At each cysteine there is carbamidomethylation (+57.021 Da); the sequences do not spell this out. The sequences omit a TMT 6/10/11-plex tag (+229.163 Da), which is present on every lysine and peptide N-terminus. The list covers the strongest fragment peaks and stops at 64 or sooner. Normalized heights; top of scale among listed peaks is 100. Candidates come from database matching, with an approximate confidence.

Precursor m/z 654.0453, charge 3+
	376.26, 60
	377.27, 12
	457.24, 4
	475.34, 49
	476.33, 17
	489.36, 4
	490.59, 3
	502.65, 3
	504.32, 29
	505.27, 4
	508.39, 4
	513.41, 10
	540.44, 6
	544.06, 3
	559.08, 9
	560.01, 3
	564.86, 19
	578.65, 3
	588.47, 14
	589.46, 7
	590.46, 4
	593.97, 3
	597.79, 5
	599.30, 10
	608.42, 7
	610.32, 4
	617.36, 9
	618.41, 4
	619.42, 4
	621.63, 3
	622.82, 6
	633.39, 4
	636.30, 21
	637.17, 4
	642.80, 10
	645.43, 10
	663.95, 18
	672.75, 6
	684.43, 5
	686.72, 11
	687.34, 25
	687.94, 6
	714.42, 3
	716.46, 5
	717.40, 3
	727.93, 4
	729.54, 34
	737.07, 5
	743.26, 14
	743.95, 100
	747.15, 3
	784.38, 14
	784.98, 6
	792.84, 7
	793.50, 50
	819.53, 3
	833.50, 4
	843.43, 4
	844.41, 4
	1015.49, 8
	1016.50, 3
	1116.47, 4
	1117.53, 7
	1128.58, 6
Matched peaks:
* 376.26 = y1+
* 475.34 = y2+
* 588.47 = y3+
* 716.46 = y4+
* 844.41 = y5+
* 1117.53 = y7+
* 737.07 = y10++
* 714.42 = b4+
* 843.43 = b5+
* 1116.47 = b7+
* 559.08 = b7++
* 687.34 = b9++
* 743.26 = b10++
* 377.27 = y1+ isotope
* 476.33 = y2+ isotope
* 589.46 = y3+ isotope
Possible peptides:
* EELLECIQQLVK | 99%
Modifications: only the fixed ones
Formula: C81[13C]8H152N18[15N]2O26S
Calculated mass: 1959.1116 Da
Explained intensity: 33%
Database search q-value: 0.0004
From protein: Branched-chain-amino-acid aminotransferase, cytosolic (BCAT1, P54687)
Position in protein: 135-146
Taxon: Homo sapiens
Measured neutral mass: 1959.114 Da
Residues whose order the peaks leave open: E1-E2, C6-I7

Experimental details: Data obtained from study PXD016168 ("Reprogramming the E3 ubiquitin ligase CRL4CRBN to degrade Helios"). This one is from Homo sapiens. The sample: run type: fraction series; strain: Jurkat; material: cells; health: T-cell acute lymphoblastic leukemia cell line; time: 4 hours; tmt channels: vehicle (DMSO) x3, ALV1 1 µM, ALV2 1 µM; fraction: 4. Cleavage enzyme: trypsin. For these measurements the instrument was Orbitrap Fusion Lumos and fragmentation was done by CID. MS2 resolution: low (0.5 m/z tolerance).